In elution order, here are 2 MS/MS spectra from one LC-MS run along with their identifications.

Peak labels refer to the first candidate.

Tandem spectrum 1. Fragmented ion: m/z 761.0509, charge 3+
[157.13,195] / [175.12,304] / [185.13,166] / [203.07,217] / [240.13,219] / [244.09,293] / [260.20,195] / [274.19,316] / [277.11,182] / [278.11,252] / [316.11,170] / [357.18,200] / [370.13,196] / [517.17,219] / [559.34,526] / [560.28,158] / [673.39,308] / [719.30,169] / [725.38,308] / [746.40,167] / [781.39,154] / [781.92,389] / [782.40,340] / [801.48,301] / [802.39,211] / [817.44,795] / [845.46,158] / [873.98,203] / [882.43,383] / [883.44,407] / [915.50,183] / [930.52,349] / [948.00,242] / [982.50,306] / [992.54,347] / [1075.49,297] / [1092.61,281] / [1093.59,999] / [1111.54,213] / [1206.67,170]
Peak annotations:
* 260.20 = y2 +IK
* 559.34 = y5 +PTT
* 673.39 = y6 +N
* 801.48 = y7 +K
* 930.52 = y8 +E
* 1093.59 = y9 +Y
* 1206.67 = y10 +I
* 725.38 = y12²⁺ +NE
* 781.92 = y13²⁺ +I
* 817.44 = y14²⁺ +A
* 873.98 = y15²⁺ +L
* 203.07 = b2 +SN[Deamidated]
* 719.30 = b7
* 370.13 = b4-H2O
* 517.17 = b5-H2O
* 882.43 = b9-CH4SO
* 157.13 = internal LA-CO
* 185.13 = internal LA
* 244.09 = internal NE
* 357.18 = internal INE
* 883.44 = b9-CH4SO 13C
Putative peptide: SN[Deamidated]GQM[Oxidation]LAINEIYEKNPTTIK
Reliability: 99%
Other possibilities: none in contention
Precursor error: +0.0 ppm
Cleavages seen: 12 of 19

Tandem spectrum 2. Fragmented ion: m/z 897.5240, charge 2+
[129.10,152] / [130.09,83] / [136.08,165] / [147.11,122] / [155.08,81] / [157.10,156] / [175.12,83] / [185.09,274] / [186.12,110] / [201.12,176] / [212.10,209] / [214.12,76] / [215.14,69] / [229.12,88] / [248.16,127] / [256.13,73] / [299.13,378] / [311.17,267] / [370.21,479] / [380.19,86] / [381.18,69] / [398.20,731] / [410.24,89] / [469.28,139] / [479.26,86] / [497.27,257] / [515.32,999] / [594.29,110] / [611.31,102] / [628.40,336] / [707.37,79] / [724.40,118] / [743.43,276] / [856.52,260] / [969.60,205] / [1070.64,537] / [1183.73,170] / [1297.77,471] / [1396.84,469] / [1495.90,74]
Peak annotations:
* 147.11 = y1 +K
* 248.16 = y2 +T
* 515.32 = y5 +PGL
* 628.40 = y6 +L
* 743.43 = y7 +D
* 856.52 = y8 +I
* 969.60 = y9 +L
* 1070.64 = y10 +T
* 1183.73 = y11 +L
* 1297.77 = y12 +N
* 1396.84 = y13 +V
* 1495.90 = y14 +V
* 185.09 = b2 +SP
* 299.13 = b3 +N
* 398.20 = b4 +V
* 497.27 = b5 +V
* 611.31 = b6 +N
* 724.40 = b7 +L
* 129.10 = y1-H2O
* 130.09 = y1-NH3
* 380.19 = b4-H2O
* 381.18 = b4-NH3
* 479.26 = b5-H2O
* 594.29 = b6-NH3
* 707.37 = b7-NH3
* 157.10 = a2
* 370.21 = a4
* 469.28 = a5
* 155.08 = internal PG
* 186.12 = internal NV-CO
* 201.12 = internal ID-CO
* 212.10 = internal PN
* 214.12 = internal NV
* 215.14 = internal LT
* 229.12 = internal ID
* 311.17 = internal PNV
* 410.24 = internal PNVV
Putative peptide: SPNVVNLTLIDLPGLTK
Reliability: 99%
Other possibilities: none in contention
Precursor error: +2.0 ppm
Cleavages seen: 13 of 16
Cleavage: one end was not made by the enzyme

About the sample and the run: The sample was obtained from Arabidopsis thaliana. Sample details: material: seedlings; time: 8 days growth, 6 h biotin labelling; medium: liquid medium; extract: streptavidin-purified biotinylated proteins, on-bead trypsin digest. Digestion of the proteins employed trypsin. The mass spectrometer was Q Exactive Plus.